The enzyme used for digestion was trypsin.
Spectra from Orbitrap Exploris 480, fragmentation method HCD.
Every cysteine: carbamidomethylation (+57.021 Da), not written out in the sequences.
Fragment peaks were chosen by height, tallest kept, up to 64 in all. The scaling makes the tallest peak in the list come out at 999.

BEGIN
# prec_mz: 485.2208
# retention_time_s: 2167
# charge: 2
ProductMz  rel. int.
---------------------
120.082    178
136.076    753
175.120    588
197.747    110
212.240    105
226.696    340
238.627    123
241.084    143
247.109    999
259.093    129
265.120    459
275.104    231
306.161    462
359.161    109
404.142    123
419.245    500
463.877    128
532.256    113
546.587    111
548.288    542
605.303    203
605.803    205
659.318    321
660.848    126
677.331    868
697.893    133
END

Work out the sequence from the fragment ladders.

The precursor at m/z 485.2208 with charge 2+ has a neutral mass of 968.427 Da.

y-ion ladder, read starting at the C-terminus, from H2O plus a proton (19.018):
y1 175.120: +156.102 = R
y2 306.161: +131.041 = M
y3 419.245: +113.084 = L/I
y4 548.288: +129.043 = E
y5 677.331: +129.043 = E
Subtract the last y ion from the whole peptide (MH+): 292.10 = a gap consistent with E + Y

Result: [gap 292.10]EELMR, incomplete where a mass is shown. L stands for leucine or isoleucine, which have the same mass.

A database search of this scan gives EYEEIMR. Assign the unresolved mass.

EY weighs 292.106, for the gap of 292.10.
The peptide's calculated mass is 968.427 Da.

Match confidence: 99%
Peak annotations:
imm Y 136.076
y1 175.120
internal EE-H2O 241.084
internal EE 259.093
a2 265.120
b2-H2O 275.104
y2 306.161
b3-H2O 404.142
y3 419.245
y4 548.288
y5-H2O 659.318
y5 677.331